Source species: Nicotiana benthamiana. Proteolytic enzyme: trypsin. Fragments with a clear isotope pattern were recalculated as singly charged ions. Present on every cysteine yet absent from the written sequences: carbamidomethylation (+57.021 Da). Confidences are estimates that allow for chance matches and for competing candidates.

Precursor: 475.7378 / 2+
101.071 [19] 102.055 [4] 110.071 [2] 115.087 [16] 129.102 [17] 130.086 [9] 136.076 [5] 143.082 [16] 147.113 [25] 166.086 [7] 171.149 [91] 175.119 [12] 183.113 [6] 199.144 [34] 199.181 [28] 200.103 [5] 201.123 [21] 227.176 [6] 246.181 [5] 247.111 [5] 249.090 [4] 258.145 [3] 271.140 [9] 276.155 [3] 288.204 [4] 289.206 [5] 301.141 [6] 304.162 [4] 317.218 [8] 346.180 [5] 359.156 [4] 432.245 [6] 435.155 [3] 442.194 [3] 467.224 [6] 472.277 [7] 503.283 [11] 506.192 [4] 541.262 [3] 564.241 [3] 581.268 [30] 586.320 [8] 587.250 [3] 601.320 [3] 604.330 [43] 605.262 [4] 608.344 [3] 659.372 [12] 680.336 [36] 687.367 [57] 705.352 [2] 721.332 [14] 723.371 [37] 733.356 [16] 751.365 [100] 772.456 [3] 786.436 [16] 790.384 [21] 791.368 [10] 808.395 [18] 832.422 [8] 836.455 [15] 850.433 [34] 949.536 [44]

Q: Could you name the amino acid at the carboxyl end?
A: R, arginine.

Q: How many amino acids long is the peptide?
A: A total of 8 residues.

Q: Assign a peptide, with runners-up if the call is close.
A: AAQVNYER
Chance of being right: 0.99
Lower-ranked matches: none close

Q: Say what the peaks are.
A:
- y1, 175.119
- y2, 304.162
- y3, 467.224
- y4, 581.268
- y5, 680.336
- y6, 808.395
- b2, 143.082
- b3, 271.140
- y4-NH3, 564.241
- y6-H2O, 790.384
- y6-NH3, 791.368
- a2, 115.087
- imm. Q, 101.071
- imm. E, 102.055
- imm. Y, 136.076